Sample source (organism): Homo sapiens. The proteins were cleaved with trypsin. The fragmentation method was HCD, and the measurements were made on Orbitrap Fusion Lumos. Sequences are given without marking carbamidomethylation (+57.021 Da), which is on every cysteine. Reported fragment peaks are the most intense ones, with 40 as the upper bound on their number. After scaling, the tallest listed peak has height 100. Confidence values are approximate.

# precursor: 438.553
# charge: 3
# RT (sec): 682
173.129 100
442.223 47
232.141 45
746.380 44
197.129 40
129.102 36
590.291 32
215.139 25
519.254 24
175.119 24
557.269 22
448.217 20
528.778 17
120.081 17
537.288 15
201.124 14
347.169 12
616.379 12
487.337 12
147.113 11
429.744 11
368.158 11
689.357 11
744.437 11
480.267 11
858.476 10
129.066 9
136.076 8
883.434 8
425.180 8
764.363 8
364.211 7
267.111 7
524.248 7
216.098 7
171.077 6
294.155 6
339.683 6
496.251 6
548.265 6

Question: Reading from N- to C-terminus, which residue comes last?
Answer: R = arginine.

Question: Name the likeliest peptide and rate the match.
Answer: SLTEHGVAATDGR 99%

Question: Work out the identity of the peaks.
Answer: 173.129 [a2] | 175.119 [y1] | 197.129 [internal-LT-H2O] | 201.124 [b2] | 215.139 [internal-LT] | 216.098 [y4-NH3^2] | 232.141 [y2] | 267.111 [internal-EH] | 294.155 [internal-HGV] | 347.169 [y3] | 368.158 [internal-TEH] | 425.180 [internal-TEHG] | 442.223 [y9^2] | 448.217 [y4] | 519.254 [y5] | 548.265 [y11-H2O^2] | 557.269 [y11^2] | 590.291 [y6] | 689.357 [y7] | 746.380 [y8] | 883.434 [y9]

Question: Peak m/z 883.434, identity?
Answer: mz=883.434; ion=y9; description=the last 9 residues (HGVAATDGR), charge 1+

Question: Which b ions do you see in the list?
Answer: b2.

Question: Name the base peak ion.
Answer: m/z 173.129 is labelled a2, which refers to the first 2 residues (SL), charge 1+, minus CO.